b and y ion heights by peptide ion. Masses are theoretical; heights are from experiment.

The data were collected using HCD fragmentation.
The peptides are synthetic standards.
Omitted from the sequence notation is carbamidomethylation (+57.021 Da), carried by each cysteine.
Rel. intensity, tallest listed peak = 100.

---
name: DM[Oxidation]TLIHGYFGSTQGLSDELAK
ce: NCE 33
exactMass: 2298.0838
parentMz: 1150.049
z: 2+
masses: [147.1128,218.1499,263.0696,331.2340,364.1173,460.2766,477.2014,575.3035,590.2854,662.3356,727.3444,784.3658,832.4411,855.4101,911.9521,947.4291,1148.5793,1205.6008,1352.6692,1515.7325,1572.7540,1709.8130]
heights: [58,50,50,49,83,45,48,20,26,70,33,16,37,48,27,37,25,44,40,25,100,72]
assignment: ["y1","y2","b2","y3","b3","y4","b4","y5","b5","y6","b6","b7","y8","y16 2+","y17 2+","b8","y11","y12","y13","y14","y15","y16"]

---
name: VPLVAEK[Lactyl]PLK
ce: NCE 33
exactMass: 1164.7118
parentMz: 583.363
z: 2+
masses: [147.1128,197.1284,260.1969,310.2125,357.2496,405.2420,409.2809,428.7606,453.7684,480.3181,485.3026,533.8290,557.3657,609.3607,686.4083,757.4454,809.4767,856.5139,969.5979,1066.6506]
heights: [9,29,3,33,47,1,5,1,1,1,1,47,20,1,16,73,1,100,59,17]
assignment: ["y1","b2","y2","b3","y3","b7 2+","b4","y7 2+","b8 2+","b5","y8 2+","y9 2+","y4","b6","y5","y6","b7","y7","y8","y9"]

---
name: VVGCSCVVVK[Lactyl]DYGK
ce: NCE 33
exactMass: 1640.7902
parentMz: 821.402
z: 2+
masses: [147.1128,199.1441,204.1343,256.1656,367.1976,416.1962,482.2245,503.2282,682.3406,781.4091,880.4775,979.5459]
heights: [8,47,23,12,45,7,53,17,91,90,100,47]
assignment: ["y1","b2","y2","b3","y3","b4","y4","b5","y5","y6","y7","y8"]

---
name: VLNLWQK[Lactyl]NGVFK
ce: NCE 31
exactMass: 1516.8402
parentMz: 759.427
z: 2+
masses: [147.1128,213.1598,294.1812,327.2027,393.2496,450.2711,539.7877,564.3140,653.3511,892.4887,1078.5680,1125.6051,1191.6521,1224.6736,1305.6949]
heights: [39,100,84,41,7,27,37,44,7,13,35,4,20,15,39]
assignment: ["y1","b2","y2","b3","y3","y4","y8 2+","y5","y10 2+","y7","y8","b9","y9","b10","y10"]

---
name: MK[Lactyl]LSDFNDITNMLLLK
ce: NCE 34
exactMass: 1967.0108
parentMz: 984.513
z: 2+
masses: [147.1128,260.1969,332.1638,373.2809,445.2479,486.3650,512.2262,532.2800,617.4055,647.3069,731.4484,832.4961,945.5801,1023.4452,1060.6071,1174.6500,1321.7184,1436.7454,1523.7775,1636.8615]
heights: [13,13,100,14,26,13,1,1,6,2,10,19,8,4,7,9,8,7,14,9]
assignment: ["y1","y2","b2","y3","b3","y4","b8 2+","b4","y5","b5","y6","y7","y8","b8","y9","y10","y11","y12","y13","y14"]